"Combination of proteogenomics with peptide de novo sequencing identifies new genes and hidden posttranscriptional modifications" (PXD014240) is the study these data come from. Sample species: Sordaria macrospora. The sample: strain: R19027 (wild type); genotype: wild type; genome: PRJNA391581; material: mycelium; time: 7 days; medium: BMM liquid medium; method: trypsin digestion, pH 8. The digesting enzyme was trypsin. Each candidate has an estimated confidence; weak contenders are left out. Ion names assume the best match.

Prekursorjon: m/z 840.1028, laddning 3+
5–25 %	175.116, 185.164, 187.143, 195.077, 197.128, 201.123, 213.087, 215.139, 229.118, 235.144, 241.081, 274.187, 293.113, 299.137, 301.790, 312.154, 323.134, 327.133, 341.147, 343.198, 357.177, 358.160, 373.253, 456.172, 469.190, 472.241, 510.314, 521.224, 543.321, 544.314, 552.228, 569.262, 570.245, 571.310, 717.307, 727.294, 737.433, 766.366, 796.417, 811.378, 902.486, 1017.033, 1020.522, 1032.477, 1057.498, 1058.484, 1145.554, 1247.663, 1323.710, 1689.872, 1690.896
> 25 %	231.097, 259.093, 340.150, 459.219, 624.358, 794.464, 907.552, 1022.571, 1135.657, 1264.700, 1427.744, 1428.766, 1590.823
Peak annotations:
- 175.116: y1
- 274.187: y2
- 373.253: y3
- 510.314: y4
- 624.358: y5
- 737.433: y6
- 794.464: y7
- 907.552: y8
- 1022.571: y9
- 1135.657: y10
- 1264.700: y11
- 1427.744: y12
- 1590.823: y13
- 1689.872: y14
- 259.093: b2
- 358.160: b3
- 1247.663: y11-NH3
- 241.081: b2-H2O
- 340.150: b3-H2O
- 469.190: b4-H2O
- 570.245: b5-H2O
- 811.378: b7-H2O
- 231.097: a2
- 201.123: internal EV-CO
- 229.118: internal EV
- 293.113: internal YE
- 299.137: internal YY-CO
- 327.133: internal YY
- 343.198: internal TQL
- 456.172: internal YYE
- 472.241: internal ETQL
- 521.224: internal YELD
- 569.262: internal YYEL
ID: EEVETQLVYYELDLGLNHVVR
Estimated confidence: 99%
Modifications: none
Molecular formula: C113H176N28O37
Share of listed intensity explained: 66%
Neutral mass: 2517.287 Da